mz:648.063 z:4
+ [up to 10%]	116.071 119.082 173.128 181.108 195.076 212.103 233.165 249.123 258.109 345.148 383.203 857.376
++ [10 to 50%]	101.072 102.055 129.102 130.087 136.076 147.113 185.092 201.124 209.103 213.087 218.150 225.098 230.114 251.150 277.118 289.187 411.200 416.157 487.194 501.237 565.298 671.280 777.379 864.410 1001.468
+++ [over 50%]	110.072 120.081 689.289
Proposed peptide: TTAHYDPATQEFILHSPDFEAAK, good, 90%
PTMs: none
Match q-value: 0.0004
Organism: Rattus norvegicus
Neutral mass: 2588.223 Da
Ions assigned:
110.07 H immonium
120.08 F immonium
689.29 b6
130.09 y1-NH3
129.10 y1-H2O
777.38 y7
147.11 y1
101.07 Q immonium
864.41 y8
230.11 int(TQ)
416.16 int(HYD)
277.12 int(EF)
102.06 E immonium
501.24 y9++
487.19 int(AHYD)
411.20 b4
1001.47 y9
185.09 b2-H2O
213.09 int(DP)
136.08 Y immonium
209.10 int(AH)
251.15 int(LH)
671.28 b6-H2O
289.19 y3
218.15 y2
225.10 int(HS)
201.12 y2-NH3
565.30 y5
249.12 int(EF-CO)
258.11 int(QE)
857.38 b8
212.10 int(TQ-H2O)
383.20 a4
345.15 b6++
181.11 int(AH-CO)

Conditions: Source species: Rattus norvegicus. Sample details: method: nanoLC-MS/MS, data-dependent acquisition, label-free. Proteins were subjected to digestion with trypsin.